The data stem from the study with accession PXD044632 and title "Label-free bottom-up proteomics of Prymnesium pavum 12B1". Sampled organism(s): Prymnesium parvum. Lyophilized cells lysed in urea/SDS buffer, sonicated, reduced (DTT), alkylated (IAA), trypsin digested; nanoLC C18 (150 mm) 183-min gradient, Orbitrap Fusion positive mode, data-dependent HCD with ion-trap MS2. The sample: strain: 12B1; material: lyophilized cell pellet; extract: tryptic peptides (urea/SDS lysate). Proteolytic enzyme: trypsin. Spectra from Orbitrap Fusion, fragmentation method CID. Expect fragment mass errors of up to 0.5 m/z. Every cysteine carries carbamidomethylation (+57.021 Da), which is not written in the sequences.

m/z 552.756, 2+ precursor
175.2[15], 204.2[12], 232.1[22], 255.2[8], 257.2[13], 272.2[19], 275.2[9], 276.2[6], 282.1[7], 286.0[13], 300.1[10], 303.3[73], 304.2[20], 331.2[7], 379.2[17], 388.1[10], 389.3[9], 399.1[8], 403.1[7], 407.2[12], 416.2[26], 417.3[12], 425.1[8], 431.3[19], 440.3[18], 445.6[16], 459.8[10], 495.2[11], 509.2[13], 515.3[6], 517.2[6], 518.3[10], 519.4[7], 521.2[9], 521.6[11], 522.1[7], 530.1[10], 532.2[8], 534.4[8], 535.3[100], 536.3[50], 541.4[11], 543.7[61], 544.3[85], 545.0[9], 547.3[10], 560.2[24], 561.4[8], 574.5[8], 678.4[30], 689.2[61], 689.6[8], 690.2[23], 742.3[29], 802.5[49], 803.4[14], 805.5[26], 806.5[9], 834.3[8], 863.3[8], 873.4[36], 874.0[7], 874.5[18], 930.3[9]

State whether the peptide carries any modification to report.
No, none.

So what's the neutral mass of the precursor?
The m/z less the proton mass (1.00728), all multiplied by 2, is 1103.497 Da.

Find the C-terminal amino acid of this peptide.
That is arginine (R).

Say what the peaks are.
* 175.2 = y(1)
* 204.2 = a(2)
* 232.1 = b(2)
* 275.2 = a(3)
* 303.3 = y(2) or b(3)
* 416.2 = b(4)
* 431.3 = y(3)
* 517.2 = a(5)
* 543.7 = precursor-H2O(2+)
* 560.2 = y(4)
* 561.4 = y(4) isotope
* 689.2 = y(5)
* 802.5 = y(6)
* 803.4 = y(6) isotope
* 873.4 = y(7)
* 930.3 = b(8)

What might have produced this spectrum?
{"CAALEEQQR": "firm"}

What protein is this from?
GYF domain-containing protein (AB1Y20_016682, A0AB34IDI7), residues 421 to 429.